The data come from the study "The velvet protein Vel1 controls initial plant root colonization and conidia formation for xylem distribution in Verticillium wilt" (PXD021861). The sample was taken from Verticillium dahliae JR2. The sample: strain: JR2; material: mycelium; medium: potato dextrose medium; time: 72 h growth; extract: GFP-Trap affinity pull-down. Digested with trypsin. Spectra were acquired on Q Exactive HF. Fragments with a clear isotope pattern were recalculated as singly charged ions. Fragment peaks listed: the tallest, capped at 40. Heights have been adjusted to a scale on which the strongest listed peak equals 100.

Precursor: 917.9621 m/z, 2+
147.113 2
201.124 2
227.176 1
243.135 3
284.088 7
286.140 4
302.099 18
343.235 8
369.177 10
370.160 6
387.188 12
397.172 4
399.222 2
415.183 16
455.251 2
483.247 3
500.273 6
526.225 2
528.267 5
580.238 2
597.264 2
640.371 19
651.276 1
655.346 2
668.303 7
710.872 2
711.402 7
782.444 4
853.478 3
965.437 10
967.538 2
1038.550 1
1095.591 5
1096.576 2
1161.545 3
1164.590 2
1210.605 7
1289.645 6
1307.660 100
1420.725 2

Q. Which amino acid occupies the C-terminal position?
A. K (lysine).

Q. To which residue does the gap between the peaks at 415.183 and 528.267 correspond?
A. Taking the difference yields 113.084, in agreement with leucine or isoleucine (L/I), residue mass 113.084.

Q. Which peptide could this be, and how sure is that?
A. EGDILPN(+0.98)GANAAAPAEPVK 98%

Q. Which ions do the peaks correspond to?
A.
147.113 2 y(1)
201.124 2 ?
227.176 1 int(IL)
243.135 3 ?
284.088 7 b(3)-H2O
286.140 4 int(GDI)
302.099 18 b(3)
343.235 8 y(3)
369.177 10 int(APAE)
370.160 6 ?
387.188 12 a(4)
397.172 4 b(4)-H2O
399.222 2 int(GDIL)
415.183 16 b(4)
455.251 2 y(4)-NH3
483.247 3 ?
500.273 6 a(5)
526.225 2 int(PN(+0.98)GANA)
528.267 5 b(5)
580.238 2 ?
597.264 2 ?
640.371 19 y(6)
651.276 1 ?
655.346 2 ?
668.303 7 ?
710.872 2 y(15)²⁺
711.402 7 y(7)
782.444 4 y(8)
853.478 3 y(9)
965.437 10 ?
967.538 2 ?
1038.550 1 y(11)
1095.591 5 y(12)
1096.576 2 ?
1161.545 3 ?
1164.590 2 ?
1210.605 7 y(13)
1289.645 6 y(14)-H2O
1307.660 100 y(14)
1420.725 2 y(15)

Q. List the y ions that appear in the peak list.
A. y1, y3, y6, y7, y8, y9, y11, y12, y13, y14 and y15.

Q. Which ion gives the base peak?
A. mz=1307.660; ion=y(14); description=the last 14 residues (PNGANAAAPAEPVK), charge 1+